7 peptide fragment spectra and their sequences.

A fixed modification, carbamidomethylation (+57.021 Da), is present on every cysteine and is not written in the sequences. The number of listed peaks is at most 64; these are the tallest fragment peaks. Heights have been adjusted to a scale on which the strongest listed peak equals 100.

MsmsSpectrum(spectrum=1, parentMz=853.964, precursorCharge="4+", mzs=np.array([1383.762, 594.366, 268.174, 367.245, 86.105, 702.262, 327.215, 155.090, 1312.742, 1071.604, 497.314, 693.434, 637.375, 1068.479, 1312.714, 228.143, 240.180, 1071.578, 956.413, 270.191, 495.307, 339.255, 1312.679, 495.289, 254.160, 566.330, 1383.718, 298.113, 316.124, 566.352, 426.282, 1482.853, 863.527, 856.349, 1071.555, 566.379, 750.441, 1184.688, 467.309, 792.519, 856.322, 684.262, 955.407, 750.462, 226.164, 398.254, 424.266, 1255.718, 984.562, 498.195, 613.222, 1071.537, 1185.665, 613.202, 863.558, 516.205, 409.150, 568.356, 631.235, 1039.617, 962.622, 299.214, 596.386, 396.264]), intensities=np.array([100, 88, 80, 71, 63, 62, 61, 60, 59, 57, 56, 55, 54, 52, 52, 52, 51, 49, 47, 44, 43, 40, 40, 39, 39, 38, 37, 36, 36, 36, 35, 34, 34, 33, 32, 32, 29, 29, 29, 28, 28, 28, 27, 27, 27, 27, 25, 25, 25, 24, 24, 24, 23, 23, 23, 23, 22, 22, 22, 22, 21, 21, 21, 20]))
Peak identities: 1383.762 is y(13), 702.262 is b(7), 637.375 is y(5), 1068.479 is b(11), 1312.714 is y(12), 1071.578 is y(9), 566.330 is y(4), 1482.853 is y(14), 750.441 is y(6), 1184.688 is y(10), 856.322 is b(9), 684.262 is b(7)-H2O, 955.407 is b(10), 1255.718 is y(11), 984.562 is y(8), 498.195 is b(5)-H2O, 613.202 is b(6)-H2O, 516.205 is b(5), 631.235 is b(6), 1039.617 is y(21)(2+)
Possible identities:
#1 EGEEADAPGVIPGIVGAVVVAVAGAISSFIAYQKK | highly likely, 90%
Organism: Homo sapiens
Order taken from the database: E1-A5, P8-G9, P12-I14, V15-A21, S28-F29, Y32-K35

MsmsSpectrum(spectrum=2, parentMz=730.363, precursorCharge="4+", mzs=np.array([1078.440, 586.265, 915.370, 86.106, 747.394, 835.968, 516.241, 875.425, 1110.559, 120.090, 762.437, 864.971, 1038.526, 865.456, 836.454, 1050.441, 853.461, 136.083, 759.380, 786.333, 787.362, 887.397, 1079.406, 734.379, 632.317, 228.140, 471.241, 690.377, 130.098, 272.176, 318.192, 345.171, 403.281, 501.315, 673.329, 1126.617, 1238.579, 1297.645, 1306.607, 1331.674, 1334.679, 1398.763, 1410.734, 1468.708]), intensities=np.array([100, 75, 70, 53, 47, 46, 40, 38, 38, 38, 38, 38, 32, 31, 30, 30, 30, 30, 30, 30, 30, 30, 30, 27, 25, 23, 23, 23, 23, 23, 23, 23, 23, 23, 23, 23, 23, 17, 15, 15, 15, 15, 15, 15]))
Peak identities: 1078.440 is b(9), 586.265 is b(5), 915.370 is b(8), 747.394 is y(6), 1050.441 is a(9), 786.333 is b(7), 1297.645 is y(11), 1410.734 is y(12)
Possible identities:
#1 GRQEDAEEYLGFILNGLHEEMLNLK | highly likely, 90%
Organism: Homo sapiens
Order taken from the database: G1-D5, A6-E7, L10-I13, N15-E19, E20-K25

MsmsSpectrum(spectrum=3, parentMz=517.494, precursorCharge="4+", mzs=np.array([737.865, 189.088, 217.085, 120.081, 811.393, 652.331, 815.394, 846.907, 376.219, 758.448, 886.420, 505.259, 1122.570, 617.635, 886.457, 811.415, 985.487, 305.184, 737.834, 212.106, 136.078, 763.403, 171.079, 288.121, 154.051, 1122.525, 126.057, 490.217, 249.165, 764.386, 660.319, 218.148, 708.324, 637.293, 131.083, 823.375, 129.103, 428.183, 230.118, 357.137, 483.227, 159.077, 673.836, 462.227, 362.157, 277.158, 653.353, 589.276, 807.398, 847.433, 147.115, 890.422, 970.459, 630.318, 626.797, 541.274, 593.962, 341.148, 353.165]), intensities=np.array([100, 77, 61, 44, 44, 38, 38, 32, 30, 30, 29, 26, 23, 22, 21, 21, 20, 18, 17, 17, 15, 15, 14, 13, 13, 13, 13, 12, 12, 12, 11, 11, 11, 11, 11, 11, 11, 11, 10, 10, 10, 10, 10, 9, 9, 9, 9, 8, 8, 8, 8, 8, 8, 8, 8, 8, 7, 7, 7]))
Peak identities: 737.865 is y(14)(2+), 189.088 is a(2), 217.085 is b(2), 120.081 is immonium F, 811.393 is y(15)(2+), 652.331 is y(6), 815.394 is y(7), 846.907 is y(16)(2+), 376.219 is y(4), 886.420 is y(8), 505.259 is y(5), 1122.570 is y(10), 617.635 is y(18)(3+), 985.487 is y(9), 305.184 is y(3), 136.078 is immonium Y, 288.121 is b(3), 218.148 is y(2), 708.324 is b(14)(2+), 131.083 is AS-CO internal, 129.103 is y(1)-H2O, 428.183 is b(5)-H2O, 357.137 is b(4)-H2O, 159.077 is AS internal, 673.836 is y(12)(2+), 362.157 is SHH internal, 147.115 is y(1), 890.422 is y(17)(2+), 630.318 is y(11)(2+), 626.797 is b(13)(2+), 541.274 is y(15)(3+), 593.962 is y(17)(3+)
Possible identities:
#1 SEASAFGASHHVAYFEASAK | almost certain, 99%
Organism: Homo sapiens
Order taken from the database: S1-E2, G7-A8

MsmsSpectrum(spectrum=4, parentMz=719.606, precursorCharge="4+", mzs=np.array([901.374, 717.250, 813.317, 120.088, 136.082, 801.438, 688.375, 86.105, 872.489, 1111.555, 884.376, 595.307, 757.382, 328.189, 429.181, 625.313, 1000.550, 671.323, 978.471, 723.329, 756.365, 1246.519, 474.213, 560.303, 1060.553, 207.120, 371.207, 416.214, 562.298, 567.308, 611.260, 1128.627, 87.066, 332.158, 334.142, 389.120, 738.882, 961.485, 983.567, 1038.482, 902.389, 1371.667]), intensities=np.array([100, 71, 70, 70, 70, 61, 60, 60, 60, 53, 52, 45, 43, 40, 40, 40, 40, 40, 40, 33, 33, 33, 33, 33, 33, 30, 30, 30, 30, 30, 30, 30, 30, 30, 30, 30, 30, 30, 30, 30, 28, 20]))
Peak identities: 901.374 is b(8), 717.250 is b(6), 813.317 is b(7)-NH3, 801.438 is y(7), 688.375 is y(6), 872.489 is y(8), 1111.555 is y(10)-NH3, 1000.550 is y(9), 671.323 is y(6)-NH3, 1246.519 is b(11)-H2O, 560.303 is y(5), 389.120 is b(3)
Possible identities:
#1 NNCNVDLAFDTLADAIQQALQQGDIK | highly likely, 90%
Organism: Homo sapiens
Order taken from the database: N1-C3, N4-D6, L7-A8, F9-Q17, Q22-K26

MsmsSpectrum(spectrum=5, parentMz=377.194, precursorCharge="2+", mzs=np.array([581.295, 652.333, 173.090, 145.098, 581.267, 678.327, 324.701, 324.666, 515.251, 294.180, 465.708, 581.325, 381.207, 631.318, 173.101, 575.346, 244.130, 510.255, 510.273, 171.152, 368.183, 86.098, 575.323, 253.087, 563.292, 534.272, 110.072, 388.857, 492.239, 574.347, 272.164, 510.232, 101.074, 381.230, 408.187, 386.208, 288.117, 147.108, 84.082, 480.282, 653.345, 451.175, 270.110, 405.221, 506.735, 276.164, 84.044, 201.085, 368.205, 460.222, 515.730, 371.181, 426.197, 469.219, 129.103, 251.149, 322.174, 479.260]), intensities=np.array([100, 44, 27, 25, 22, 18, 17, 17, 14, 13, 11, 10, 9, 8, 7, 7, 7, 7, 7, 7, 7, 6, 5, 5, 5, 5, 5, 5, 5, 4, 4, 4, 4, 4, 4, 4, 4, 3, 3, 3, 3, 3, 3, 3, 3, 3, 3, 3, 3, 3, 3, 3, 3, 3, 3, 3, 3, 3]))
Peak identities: 581.295 is y(5), 652.333 is y(6), 173.090 is b(2), 145.098 is a(2), 294.180 is y(2), 381.207 is y(3), 244.130 is b(3), 510.255 is y(4), 368.183 is parent-H2O(2+), 563.292 is y(5)-H2O, 492.239 is y(4)-H2O, 288.117 is AES internal, 84.082 is immonium K-NH3, 270.110 is AES-H2O internal, 84.044 is immonium E-H2O, 201.085 is AE internal, 129.103 is y(1)-H2O
Possible identities:
#1 TAAESFK | almost certain, 99%
Organism: Homo sapiens
Order taken from the database: F6-K7

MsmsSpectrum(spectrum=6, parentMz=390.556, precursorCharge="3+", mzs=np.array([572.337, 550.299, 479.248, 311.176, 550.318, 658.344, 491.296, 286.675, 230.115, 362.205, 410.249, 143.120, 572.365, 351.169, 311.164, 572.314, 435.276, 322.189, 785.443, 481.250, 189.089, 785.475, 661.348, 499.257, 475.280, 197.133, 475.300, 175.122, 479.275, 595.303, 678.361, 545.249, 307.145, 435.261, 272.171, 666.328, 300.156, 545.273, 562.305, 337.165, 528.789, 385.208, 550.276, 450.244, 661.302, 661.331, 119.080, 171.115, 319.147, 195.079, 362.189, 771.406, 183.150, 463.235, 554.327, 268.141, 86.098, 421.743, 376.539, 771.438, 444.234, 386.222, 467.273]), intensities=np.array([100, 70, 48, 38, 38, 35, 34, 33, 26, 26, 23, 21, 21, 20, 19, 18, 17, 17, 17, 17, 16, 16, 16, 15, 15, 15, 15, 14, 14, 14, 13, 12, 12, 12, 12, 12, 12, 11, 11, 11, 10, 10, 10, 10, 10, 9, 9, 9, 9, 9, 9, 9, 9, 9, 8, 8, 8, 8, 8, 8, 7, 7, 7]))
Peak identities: 572.337 is y(5), 491.296 is y(9)(2+), 286.675 is y(5)(2+), 362.205 is y(3), 785.443 is y(7), 481.250 is b(5)-H2O, 189.089 is b(2), 499.257 is b(5), 475.280 is y(4), 385.208 is b(4), 554.327 is y(5)-H2O, 86.098 is immonium L/I
Possible identities:
#1 STPVNVPISQK | almost certain, 98%
Organism: Homo sapiens
Order taken from the database: S1-T2, P3-V4, S9-K11

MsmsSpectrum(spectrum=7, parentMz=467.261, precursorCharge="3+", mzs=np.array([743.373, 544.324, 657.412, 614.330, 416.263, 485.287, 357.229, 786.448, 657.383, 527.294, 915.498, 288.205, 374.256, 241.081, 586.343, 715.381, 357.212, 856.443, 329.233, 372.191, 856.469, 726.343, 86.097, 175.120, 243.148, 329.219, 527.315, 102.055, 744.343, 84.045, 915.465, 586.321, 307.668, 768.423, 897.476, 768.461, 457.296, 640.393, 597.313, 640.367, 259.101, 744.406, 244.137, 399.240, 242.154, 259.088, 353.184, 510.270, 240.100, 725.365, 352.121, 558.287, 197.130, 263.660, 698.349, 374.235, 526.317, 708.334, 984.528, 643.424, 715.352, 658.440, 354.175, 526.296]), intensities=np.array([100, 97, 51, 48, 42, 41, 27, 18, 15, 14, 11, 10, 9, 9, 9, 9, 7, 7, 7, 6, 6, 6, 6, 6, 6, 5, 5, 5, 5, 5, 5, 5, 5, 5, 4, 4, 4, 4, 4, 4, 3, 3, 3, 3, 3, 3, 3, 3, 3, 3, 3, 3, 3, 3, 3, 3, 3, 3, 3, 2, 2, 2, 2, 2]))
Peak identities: 743.373 is b(6), 544.324 is y(4), 657.412 is y(5), 614.330 is b(5), 416.263 is y(3), 485.287 is b(4), 357.229 is b(3), 786.448 is y(6), 527.294 is y(4)-NH3, 915.498 is y(7), 288.205 is y(2), 715.381 is a(6), 856.443 is b(7), 329.233 is a(3), 372.191 is b(6)(2+), 726.343 is b(6)-NH3, 86.097 is immonium L/I, 175.120 is y(1), 243.148 is b(4)(2+), 102.055 is immonium E, 84.045 is immonium E-H2O, 307.668 is b(5)(2+), 897.476 is y(7)-H2O, 640.393 is y(5)-NH3, 597.313 is b(5)-NH3, 244.137 is b(2), 399.240 is y(3)-NH3, 242.154 is IQ internal, 725.365 is b(6)-H2O, 526.317 is y(4)-H2O, 984.528 is b(8)
Possible identities:
#1 RSIQEELQQLR | almost certain, 99%
Organism: Homo sapiens
Order taken from the database: R1-S2

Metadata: This one is from Homo sapiens. Proteins were cut into peptides with trypsin. Acquired on TripleTOF 5600.